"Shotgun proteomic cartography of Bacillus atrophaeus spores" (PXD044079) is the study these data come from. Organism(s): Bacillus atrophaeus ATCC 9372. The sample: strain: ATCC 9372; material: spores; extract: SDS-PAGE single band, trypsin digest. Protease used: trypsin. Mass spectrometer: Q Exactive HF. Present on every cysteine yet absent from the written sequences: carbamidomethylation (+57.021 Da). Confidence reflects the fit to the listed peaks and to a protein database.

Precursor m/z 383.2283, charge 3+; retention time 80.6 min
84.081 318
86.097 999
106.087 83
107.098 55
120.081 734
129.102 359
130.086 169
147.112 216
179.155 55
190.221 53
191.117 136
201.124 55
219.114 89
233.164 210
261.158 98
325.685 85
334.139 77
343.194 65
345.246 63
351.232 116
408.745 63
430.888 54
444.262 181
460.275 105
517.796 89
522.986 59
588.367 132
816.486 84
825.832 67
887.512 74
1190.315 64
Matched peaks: [(147.112, "y1"), (345.246, "y3"), (460.275, "y4"), (588.367, "y5"), (351.232, "y6^2"), (816.486, "y7"), (408.745, "y7^2"), (887.512, "y8"), (444.262, "y8^2"), (517.796, "y9^2"), (261.158, "b2"), (129.102, "y1-H2O"), (130.086, "y1-NH3"), (233.164, "a2"), (191.117, "int. FA-CO"), (219.114, "int. FA"), (334.139, "int. FAD"), (343.194, "int. KDV"), (84.081, "Imm-K-NH3"), (86.097, "Imm-L/I"), (120.081, "Imm-F")]
Possible peptides:
* LFADLKDVVK - firm, 99%
Modifications: none | Formula: C54H90N12O15 | Calculated mass: 1146.6649 Da | Precursor mass error: -1.6 ppm | Cleavages seen: 8 of 9 | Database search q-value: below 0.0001 | From protein: Serine protein kinase (BATR1942_02085, A0ABM5LUF4) | Residues: 575-584 | Organism: Bacillus atrophaeus | Measured neutral mass: 1146.663 Da | Stretches of unproven order: none